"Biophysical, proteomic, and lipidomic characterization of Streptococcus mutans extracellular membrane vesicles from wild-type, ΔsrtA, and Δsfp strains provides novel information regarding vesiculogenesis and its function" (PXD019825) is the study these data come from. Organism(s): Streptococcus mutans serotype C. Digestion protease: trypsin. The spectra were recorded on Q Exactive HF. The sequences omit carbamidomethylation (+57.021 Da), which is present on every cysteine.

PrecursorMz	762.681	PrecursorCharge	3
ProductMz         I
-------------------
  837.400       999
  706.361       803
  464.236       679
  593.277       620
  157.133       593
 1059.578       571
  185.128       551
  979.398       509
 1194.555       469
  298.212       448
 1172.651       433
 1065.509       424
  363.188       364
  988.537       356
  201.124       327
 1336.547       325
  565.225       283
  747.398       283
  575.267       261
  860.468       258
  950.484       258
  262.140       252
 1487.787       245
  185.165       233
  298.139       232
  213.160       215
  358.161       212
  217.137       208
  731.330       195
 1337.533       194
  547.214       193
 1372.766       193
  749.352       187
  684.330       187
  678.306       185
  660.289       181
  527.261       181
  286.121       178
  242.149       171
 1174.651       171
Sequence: TGGFSDLADDIEDLMLETTDK
Chance of being right: 99%
Modifications: none
Chemical formula: C96H152N22O40S
Bond coverage: 13 of 20
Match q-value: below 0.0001
Observed mass: 2285.021 Da
Explained peaks:
262.14  y(2)
358.16  internal-DIE
363.19  y(3)
464.24  y(4)
547.21  b(6)-H2O
565.23  b(6)
575.27  y(5)-H2O
593.28  y(5)
678.31  b(7)
706.36  y(6)
731.33  b(8)-H2O
749.35  b(8)
837.40  y(7)
950.48  y(8)
979.40  b(10)
1065.51  y(9)
1194.56  y(10)
1336.55  b(13)
Likely co-fragmented peptide: AIIVADPGMLQFGFVDTVLAQLSLRDEK, charge 4, m/z 762.41; its peaks: b(2) 185.13, b(3) 298.21, y(6) 747.40, y(8) 988.54, y(9) 1059.58